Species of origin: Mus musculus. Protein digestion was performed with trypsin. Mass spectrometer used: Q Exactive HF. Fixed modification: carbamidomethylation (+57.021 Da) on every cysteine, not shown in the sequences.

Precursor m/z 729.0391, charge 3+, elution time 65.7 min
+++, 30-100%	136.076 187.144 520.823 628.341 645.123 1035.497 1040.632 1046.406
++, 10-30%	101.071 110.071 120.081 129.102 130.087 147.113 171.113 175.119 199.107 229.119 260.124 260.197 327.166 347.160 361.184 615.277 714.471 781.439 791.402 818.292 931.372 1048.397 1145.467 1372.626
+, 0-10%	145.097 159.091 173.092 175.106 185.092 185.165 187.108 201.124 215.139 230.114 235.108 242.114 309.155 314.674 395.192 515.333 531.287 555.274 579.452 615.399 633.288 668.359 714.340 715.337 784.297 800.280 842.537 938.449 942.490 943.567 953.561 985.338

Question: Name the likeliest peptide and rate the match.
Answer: DFSHDDTLDVPTQVELLIK
Estimated confidence: 99%

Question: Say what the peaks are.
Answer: 101.071: immonium Q, 110.071: immonium H, 120.081: immonium F, 129.102: y1-18, 130.087: y1-17, 147.113: y1, 187.144: y3^2, 235.108: a2, 260.197: y2, 309.155: int. PTQ-18, 327.166: int. PTQ, 520.823: y9^2, 555.274: int. PTQVE, 615.399: y5, 668.359: int. PTQVEL, 714.471: y6, 800.280: b7-18, 818.292: b7, 842.537: y7, 931.372: b8, 943.567: y8, 1040.632: y9, 1046.406: b9, 1145.467: b10

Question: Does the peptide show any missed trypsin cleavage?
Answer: Zero.

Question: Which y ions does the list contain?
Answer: y1, y2, y3, y5, y6, y7, y8 and y9.

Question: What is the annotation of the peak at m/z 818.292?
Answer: Ion b7 is the peak at m/z 818.292: the first 7 residues (DFSHDDT), charge 1+.

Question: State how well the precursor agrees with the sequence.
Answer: m/z (calc) = 729.0390; error = +0.2 ppm.